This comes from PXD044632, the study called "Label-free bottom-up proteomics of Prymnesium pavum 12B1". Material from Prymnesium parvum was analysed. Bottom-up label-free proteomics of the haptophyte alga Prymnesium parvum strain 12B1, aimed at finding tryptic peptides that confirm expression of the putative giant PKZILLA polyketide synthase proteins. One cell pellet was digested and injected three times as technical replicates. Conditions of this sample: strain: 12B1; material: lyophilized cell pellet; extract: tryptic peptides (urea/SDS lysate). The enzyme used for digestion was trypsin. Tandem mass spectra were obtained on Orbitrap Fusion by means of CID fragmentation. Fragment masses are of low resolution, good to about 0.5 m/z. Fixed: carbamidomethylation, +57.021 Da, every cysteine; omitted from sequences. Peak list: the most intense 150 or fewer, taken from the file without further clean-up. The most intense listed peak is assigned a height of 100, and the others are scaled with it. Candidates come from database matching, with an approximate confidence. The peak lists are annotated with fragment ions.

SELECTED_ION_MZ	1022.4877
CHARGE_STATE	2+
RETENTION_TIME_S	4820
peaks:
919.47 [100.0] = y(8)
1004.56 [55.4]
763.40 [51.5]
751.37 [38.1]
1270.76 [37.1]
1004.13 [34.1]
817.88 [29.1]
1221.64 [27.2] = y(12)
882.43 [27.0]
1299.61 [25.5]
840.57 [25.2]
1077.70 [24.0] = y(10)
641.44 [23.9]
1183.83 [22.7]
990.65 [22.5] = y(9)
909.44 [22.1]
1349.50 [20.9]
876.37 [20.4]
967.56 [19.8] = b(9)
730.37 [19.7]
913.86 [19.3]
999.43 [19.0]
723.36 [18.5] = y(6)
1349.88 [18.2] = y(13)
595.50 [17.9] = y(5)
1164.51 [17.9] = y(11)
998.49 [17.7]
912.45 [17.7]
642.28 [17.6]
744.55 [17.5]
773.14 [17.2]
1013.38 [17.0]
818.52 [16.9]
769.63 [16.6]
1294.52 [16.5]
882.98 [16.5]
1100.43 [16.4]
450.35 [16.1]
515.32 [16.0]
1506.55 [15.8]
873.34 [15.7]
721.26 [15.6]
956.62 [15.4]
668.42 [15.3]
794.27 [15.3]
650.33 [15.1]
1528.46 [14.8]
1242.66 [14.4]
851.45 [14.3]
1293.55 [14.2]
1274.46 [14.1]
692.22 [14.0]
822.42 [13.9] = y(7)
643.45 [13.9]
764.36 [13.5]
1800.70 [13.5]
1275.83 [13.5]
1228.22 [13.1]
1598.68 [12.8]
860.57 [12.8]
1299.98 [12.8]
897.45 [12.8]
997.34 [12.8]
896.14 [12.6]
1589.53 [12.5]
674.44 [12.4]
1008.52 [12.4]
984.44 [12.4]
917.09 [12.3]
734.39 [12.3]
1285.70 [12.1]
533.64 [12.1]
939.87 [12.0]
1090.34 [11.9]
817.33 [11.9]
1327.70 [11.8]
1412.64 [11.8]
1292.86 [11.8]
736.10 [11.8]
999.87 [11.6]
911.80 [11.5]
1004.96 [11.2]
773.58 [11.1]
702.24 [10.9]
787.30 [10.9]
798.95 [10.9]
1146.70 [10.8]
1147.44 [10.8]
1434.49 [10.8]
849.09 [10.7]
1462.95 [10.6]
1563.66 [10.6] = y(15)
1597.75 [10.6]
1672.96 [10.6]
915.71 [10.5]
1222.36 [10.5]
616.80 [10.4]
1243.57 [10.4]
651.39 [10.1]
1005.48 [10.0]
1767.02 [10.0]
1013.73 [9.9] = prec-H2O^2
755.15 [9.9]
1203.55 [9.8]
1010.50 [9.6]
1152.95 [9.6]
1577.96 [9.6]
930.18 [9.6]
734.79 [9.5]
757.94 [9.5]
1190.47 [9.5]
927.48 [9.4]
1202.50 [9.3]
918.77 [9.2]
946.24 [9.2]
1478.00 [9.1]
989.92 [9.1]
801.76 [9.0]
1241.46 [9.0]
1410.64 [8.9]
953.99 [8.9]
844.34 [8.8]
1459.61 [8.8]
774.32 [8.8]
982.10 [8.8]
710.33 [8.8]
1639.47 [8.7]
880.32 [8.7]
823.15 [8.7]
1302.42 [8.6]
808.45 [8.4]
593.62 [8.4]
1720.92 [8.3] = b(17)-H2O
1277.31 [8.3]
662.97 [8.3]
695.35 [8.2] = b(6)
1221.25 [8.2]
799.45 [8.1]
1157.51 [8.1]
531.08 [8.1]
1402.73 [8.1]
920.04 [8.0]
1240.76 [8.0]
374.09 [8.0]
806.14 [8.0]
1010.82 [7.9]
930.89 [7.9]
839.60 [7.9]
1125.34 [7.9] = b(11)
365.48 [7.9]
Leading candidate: YVAFDVQGSSAPVQTTSMR
Posterior probability: 0.99
Modifications: none
Theoretical neutral mass: 2042.9731 Da
Protein's organism: Prymnesium parvum